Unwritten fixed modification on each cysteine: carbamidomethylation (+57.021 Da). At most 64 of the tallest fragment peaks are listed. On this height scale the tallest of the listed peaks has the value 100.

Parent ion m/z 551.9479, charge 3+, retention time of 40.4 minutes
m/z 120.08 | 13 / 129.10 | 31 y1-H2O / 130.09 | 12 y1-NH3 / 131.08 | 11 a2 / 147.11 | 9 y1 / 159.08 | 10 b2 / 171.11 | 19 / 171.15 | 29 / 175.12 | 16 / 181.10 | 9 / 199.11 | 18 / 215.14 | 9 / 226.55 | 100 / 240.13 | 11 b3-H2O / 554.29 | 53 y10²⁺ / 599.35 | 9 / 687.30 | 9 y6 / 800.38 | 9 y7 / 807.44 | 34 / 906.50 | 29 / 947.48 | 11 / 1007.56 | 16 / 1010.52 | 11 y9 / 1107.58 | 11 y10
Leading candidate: GTVASMPPIINSDHSK
Probability correct: 0.90
Modified residues: none | Molecular formula: C70H116N20O24S | Calculated monoisotopic mass: 1652.8192 Da | Explained intensity: 36% | Bond coverage: 6 of 15 | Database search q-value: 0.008 | From protein: Phenylalanine--tRNA ligase beta subunit (FOMPIDRAFT_1026498, S8DIW7) | Residues: 226-241 | Observed mass: 1652.822 Da | Order taken from the database: G1-T2, V3-M6, P8-I9, N11-S15

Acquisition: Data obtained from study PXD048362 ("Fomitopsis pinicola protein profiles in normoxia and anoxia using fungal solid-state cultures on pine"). Sampled organism(s): Fomitopsis pinicola. The sample was digested using trypsin. Measured on Orbitrap Exploris 480.